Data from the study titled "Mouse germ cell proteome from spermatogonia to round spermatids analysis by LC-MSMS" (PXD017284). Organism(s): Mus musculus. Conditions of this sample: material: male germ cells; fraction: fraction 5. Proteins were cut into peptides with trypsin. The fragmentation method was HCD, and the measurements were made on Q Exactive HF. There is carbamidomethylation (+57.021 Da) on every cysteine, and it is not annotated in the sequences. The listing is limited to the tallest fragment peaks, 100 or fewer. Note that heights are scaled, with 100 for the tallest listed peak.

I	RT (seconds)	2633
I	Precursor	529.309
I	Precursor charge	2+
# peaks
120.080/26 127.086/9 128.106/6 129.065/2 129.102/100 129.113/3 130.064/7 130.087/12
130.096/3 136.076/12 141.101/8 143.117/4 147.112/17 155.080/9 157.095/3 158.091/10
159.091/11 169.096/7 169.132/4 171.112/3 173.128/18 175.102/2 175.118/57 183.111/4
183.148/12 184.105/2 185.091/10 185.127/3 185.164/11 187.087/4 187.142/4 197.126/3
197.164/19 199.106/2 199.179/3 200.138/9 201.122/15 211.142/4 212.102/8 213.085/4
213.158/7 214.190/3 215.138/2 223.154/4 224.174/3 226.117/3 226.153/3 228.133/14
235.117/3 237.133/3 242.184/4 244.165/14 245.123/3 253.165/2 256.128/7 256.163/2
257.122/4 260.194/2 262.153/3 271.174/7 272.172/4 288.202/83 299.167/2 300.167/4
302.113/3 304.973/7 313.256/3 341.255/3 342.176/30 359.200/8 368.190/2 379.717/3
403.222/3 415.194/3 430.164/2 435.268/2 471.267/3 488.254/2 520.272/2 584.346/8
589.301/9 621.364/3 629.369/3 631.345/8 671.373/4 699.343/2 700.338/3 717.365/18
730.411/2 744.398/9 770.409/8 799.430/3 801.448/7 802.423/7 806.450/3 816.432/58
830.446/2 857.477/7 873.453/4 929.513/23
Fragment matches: y1 175.12; y2 288.20; y3 403.22; y4 589.30; y5 717.37; y6 816.43; y7 929.51; b2 242.18; b3 341.26; b6 770.41; y1-17 158.09; y2-17 271.17; y5-18 699.34; y5-17 700.34; b2-18 224.17; b4-18^2 226.15; a2 214.19; a3 313.26; internal-WDI 415.19; immonium R 129.11; immonium W 159.09
Interpretation: KIVQWDIR [very high, 99%]
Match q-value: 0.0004
Species: Mus musculus
Stretches of unproven order: none